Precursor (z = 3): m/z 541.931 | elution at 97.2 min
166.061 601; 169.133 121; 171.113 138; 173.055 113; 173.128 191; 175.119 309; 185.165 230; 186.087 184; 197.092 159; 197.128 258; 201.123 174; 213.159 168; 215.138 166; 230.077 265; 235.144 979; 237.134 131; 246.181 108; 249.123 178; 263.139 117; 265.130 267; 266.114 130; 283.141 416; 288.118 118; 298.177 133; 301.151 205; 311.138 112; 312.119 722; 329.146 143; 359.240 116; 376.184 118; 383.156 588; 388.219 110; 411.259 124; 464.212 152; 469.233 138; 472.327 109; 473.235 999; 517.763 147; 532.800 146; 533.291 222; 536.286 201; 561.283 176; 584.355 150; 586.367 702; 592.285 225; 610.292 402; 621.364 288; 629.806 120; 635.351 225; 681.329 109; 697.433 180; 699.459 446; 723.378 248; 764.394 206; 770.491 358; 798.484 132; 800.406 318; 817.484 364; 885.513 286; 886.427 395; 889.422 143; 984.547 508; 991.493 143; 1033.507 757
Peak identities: 376.184 y3 +NDK | 473.235 y4 +P | 610.292 y5 +H | 723.378 y6 +L | 886.427 y7 +Y | 1033.507 y8 +F | 681.329 y12²⁺ | 263.139 b2 +VY | 592.285 y5-H2O | 235.144 a2 | 230.077 int. GDG | 329.146 int. GDGV | 561.283 int. FYLH
Match: VYGDGVFYLHPNDK - confident, 99%
Modifications: none
Matched intensity: 29%
Bond coverage: 7 of 13
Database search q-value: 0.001
Protein: Acireductone dioxygenase (mtnD, O67785)
Organism: Aquifex aeolicus
Observed mass: 1622.771 Da
Specificity: one end was not made by the enzyme
Residues whose order the peaks leave open: V1-Y2, G3-V6, N12-K14

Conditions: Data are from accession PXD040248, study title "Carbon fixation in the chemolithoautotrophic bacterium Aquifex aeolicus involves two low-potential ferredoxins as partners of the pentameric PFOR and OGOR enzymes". The analysed material came from Aquifex aeolicus. The proteins were cleaved with trypsin. The peptide ions were fragmented by HCD; the mass spectrometer was Q Exactive.